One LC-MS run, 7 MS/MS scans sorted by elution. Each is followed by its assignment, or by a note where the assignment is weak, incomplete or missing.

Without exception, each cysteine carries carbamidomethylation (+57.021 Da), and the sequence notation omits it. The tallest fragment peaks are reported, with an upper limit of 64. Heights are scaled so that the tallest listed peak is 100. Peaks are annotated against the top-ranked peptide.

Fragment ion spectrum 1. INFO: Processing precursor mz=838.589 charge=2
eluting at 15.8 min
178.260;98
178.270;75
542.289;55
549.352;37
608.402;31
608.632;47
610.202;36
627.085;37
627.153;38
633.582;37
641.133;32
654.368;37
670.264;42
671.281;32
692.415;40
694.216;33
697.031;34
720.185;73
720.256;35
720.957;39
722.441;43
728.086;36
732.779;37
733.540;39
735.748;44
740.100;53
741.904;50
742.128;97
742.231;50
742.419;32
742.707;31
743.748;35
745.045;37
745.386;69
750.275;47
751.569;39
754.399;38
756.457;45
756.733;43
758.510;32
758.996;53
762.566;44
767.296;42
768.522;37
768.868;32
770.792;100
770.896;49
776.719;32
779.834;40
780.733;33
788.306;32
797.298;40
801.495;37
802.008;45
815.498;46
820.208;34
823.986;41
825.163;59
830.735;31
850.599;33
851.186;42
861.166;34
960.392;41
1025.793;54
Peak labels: no ion series assigned
Possible identities: no reliable match
Observed mass: 1675.163 Da

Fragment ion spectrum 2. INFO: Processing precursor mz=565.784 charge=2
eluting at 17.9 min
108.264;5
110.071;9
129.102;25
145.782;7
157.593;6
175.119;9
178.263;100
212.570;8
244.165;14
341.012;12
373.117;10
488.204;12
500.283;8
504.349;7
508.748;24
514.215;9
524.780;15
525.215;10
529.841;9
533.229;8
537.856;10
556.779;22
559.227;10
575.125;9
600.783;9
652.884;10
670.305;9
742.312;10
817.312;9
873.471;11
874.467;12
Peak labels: no ion series assigned
Possible identities: no reliable match
Observed mass: 1129.553 Da

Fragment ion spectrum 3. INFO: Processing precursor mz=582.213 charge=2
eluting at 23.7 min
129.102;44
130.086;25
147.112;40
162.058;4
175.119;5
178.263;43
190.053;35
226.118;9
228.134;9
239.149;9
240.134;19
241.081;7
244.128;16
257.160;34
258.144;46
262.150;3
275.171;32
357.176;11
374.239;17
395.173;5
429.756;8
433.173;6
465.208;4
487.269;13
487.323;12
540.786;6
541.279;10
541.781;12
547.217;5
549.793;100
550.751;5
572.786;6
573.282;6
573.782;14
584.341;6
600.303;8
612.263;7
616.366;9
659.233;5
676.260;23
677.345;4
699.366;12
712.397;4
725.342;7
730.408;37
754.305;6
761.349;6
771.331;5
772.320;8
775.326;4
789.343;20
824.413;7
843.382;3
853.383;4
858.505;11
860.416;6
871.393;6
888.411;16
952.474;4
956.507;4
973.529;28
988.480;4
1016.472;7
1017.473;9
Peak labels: no ion series assigned
Possible identities: no peptide assigned
Observed mass: 1162.411 Da

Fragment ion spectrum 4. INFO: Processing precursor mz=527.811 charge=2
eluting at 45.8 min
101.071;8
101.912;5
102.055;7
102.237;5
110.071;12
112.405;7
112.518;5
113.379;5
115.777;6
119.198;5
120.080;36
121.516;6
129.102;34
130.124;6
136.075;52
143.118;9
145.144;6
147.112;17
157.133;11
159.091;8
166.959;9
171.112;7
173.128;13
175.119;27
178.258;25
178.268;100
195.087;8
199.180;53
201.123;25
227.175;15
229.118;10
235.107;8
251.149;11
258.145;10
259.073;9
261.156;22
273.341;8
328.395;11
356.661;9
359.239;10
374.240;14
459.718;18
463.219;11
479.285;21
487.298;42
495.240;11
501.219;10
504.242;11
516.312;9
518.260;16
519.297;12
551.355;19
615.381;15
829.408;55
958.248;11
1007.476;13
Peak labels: no ion series assigned
Possible identities: no reliable match
Observed mass: 1053.607 Da

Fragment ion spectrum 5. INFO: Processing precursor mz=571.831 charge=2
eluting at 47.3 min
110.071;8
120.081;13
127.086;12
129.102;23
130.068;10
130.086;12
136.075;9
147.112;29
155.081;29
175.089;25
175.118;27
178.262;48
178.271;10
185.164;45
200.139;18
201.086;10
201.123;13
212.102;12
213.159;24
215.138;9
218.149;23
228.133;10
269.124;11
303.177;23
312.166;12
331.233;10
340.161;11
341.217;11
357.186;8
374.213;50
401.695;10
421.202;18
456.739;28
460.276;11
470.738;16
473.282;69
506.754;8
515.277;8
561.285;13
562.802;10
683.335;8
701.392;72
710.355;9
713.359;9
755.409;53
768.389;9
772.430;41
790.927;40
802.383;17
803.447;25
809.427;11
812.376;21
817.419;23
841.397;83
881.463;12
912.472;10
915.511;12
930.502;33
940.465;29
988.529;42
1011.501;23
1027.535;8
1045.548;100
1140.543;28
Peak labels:
147.112: y1 +K
218.149: y2 +A
331.233: y3 +L
817.419: y7
930.502: y8 +I
213.159: b2 +IV
129.102: y1-H2O
130.086: y1-NH3
200.139: y2-H2O
201.123: y2-NH3
713.359: y6-NH3
357.186: y6-NH3²⁺
185.164: a2
110.071: H immonium
120.081: F immonium
Possible identities: {"IVISDFHLAK": "likely"}
Observed mass: 1141.647 Da
Likely co-fragmented peptide: MAGVRPDNVAEVVAGAR, 3+, precursor 571.30. Ions: y1 175.118, y3 303.177, y4 374.213, y5 473.282, b5 515.277, y7 701.392, y8 772.430, b8 841.397, b9 940.465, b10 1011.501, b11 1140.543

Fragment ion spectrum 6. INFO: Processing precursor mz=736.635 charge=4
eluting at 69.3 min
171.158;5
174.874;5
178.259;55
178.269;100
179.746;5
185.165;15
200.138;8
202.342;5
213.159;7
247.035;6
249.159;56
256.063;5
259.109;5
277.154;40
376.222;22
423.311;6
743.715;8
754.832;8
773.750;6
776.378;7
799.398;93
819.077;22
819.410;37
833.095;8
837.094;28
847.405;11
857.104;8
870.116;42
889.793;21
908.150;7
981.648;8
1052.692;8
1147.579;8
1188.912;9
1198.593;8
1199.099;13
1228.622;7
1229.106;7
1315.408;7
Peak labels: no ion series assigned
Possible identities: unknown
Observed mass: 2942.511 Da

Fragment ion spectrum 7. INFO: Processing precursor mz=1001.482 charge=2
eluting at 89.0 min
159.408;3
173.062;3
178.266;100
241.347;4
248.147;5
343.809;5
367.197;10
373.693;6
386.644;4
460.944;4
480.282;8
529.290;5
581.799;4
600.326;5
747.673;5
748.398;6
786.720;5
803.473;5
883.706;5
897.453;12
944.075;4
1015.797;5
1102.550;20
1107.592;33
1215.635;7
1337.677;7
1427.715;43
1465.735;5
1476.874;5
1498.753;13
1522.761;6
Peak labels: no ion series assigned
Possible identities: none found
Observed mass: 2000.949 Da

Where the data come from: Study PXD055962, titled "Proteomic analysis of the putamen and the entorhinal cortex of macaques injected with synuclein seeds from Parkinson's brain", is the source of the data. Sample conditions: organism: Papio (baboon). Digestion of the proteins employed trypsin. MS2 spectra: HCD, acquired on Orbitrap Fusion Lumos.